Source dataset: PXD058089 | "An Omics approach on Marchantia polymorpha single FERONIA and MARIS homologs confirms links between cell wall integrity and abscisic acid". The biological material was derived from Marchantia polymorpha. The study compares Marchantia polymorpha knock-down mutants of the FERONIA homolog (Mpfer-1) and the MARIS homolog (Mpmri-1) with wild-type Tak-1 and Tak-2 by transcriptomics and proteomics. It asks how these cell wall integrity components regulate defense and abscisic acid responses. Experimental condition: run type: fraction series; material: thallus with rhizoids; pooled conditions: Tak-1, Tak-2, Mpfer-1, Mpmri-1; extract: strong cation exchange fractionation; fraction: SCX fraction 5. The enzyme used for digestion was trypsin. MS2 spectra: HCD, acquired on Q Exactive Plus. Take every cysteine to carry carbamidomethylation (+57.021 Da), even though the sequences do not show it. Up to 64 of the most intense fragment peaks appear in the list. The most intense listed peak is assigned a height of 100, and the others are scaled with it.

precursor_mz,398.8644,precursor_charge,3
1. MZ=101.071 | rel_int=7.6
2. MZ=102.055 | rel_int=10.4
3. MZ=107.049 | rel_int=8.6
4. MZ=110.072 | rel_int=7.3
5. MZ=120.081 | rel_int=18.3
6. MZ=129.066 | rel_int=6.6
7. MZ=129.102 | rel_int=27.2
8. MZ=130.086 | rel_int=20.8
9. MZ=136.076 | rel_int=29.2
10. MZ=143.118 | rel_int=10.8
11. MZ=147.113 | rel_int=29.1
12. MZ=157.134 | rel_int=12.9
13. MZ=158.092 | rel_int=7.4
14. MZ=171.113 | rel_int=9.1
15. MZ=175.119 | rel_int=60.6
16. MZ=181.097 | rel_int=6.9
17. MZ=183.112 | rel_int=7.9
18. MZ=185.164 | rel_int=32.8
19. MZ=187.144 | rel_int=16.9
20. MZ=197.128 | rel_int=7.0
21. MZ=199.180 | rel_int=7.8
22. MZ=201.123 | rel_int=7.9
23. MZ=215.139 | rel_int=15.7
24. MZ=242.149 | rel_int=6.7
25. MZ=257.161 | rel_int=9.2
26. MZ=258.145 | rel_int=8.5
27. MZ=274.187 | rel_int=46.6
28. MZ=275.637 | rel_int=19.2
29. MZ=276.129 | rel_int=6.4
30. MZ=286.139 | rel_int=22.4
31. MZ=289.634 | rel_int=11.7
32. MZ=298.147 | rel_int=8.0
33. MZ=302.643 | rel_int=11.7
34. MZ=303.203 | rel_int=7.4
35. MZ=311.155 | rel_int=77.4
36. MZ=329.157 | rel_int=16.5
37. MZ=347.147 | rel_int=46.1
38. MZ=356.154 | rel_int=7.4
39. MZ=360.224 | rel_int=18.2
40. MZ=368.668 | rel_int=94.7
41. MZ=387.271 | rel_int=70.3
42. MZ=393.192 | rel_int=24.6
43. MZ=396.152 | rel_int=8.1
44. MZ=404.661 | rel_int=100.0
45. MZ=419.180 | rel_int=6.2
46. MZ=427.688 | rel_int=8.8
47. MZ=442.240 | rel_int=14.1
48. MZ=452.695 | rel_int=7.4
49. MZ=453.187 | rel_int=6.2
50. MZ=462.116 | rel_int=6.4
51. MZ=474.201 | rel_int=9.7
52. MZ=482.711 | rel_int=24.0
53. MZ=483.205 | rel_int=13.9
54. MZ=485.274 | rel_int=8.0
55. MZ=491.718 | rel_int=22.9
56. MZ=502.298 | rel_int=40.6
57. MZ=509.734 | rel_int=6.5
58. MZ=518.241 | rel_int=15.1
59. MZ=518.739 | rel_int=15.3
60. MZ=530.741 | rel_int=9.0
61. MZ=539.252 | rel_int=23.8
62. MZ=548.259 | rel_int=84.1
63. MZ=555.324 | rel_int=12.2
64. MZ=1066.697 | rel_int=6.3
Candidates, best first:
* VLQAQDDLVR and a calcium ion in place of two protons (+37.947 Da), position not fixed by the fragments [highly likely, 90%]
Precursor neutral mass: 1193.571 Da
Marked peaks: 175.119 [y1], 274.187 [y2], 387.271 [y3], 502.298 [y4], 427.688 [y7²⁺], 491.718 [y8²⁺], 548.259 [y9²⁺], 158.092 [y1-NH3], 257.161 [y2-NH3], 485.274 [y4-NH3], 482.711 [y8-H2O²⁺], 483.205 [y8-NH3²⁺], 539.252 [y9-H2O²⁺], 185.164 [a2], 393.192 [prec-NH3³⁺], 101.071 [Imm-Q]